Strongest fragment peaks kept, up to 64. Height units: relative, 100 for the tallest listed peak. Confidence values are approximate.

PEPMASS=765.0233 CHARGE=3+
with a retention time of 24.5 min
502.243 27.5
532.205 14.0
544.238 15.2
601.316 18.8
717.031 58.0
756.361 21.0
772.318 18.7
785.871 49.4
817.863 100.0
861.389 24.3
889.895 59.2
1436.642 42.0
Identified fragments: 502.24: y4; 601.32: y5; 785.87: y13-CH4SO^2+; 817.86: y13^2+; 861.39: y14^2+; 889.90: y15^2+; 1436.64: y11
Best match: TVTNVGSPTC(+57.02)EYM(+15.99)VHVEEPK
Match probability: 0.90
PTMs: carbamidomethylation on C10 and oxidation on M13
Formula: C97H153N25O35S2
Precursor mass error: +3.4 ppm
Matched intensity: 72%
Bonds covered: 6 of 19
Neutral mass: 2292.048 Da

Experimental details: The analysed material came from Arabidopsis thaliana. Strep-Tactin XT affinity purification, SDS-PAGE, 6 gel slices per lane, in-gel trypsin digestion, nanoLC C18 100 min gradient, Q Exactive data-dependent MS/MS. Conditions of this sample: material: rosette leaf, StrepTactin affinity eluate. For digestion, trypsin was used. Spectra from Q Exactive.